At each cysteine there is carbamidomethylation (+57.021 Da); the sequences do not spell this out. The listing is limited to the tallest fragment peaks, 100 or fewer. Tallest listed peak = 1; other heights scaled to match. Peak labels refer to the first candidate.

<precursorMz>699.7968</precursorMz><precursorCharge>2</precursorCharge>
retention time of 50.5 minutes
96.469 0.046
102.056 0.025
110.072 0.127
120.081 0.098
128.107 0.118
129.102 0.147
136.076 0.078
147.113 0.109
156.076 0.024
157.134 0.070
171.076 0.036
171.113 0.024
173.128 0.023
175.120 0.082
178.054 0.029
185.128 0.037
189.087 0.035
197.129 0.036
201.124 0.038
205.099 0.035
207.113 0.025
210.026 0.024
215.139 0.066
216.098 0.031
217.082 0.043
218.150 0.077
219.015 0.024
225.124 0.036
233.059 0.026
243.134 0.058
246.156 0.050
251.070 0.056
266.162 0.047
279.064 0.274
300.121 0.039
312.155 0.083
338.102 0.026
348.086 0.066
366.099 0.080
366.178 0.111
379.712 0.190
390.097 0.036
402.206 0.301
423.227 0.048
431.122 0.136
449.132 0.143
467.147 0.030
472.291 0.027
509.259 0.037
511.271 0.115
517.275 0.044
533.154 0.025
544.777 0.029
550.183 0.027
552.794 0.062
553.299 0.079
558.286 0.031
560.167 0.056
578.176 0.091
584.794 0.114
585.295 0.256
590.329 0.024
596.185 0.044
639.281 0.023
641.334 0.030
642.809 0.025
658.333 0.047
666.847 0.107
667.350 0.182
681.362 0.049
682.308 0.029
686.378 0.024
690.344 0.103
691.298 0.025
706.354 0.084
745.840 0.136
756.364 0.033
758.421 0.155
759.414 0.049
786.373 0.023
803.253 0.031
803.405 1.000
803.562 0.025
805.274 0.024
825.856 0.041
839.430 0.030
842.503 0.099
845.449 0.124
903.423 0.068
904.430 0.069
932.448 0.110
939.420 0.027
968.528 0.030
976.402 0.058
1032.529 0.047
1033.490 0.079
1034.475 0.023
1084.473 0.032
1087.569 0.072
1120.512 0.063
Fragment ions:
ion	m/z
y1 +R	175.12
y2 +A	246.16
y6	706.35
y7 +P	803.41
y7++	402.21
y8 +E	932.45
y9 +T	1033.49
y10 +S	1120.51
b2 +M(diox)D	279.06
b3 +S	366.10
b4 +T	467.15
b5 +E	596.19
y7-NH3	786.37
b3-H2O	348.09
b4-H2O	449.13
b5-H2O	578.18
a2	251.07
a3	338.10
immonium E	102.06
immonium F	120.08
Match: M(diox)DSTEPPFSEAR
Match confidence: very likely, 85%
Close rivals: other (long shot, 15%)
PTMs: dioxidation on M1
Elemental formula: C57H87N15O24S
Bonds covered: 7 of 11
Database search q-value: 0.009
Measured neutral mass: 1397.579 Da

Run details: The study's record names Caenorhabditis briggsae and Pristionchus pacificus. Sample details: material: whole animals (gravid adults); genotype: wild type; treatment: IgG control (rabbit IgG); time: adult; extract: immunoprecipitation. Proteins were digested with trypsin. MS instrument: Q Exactive Plus | fragmentation: HCD.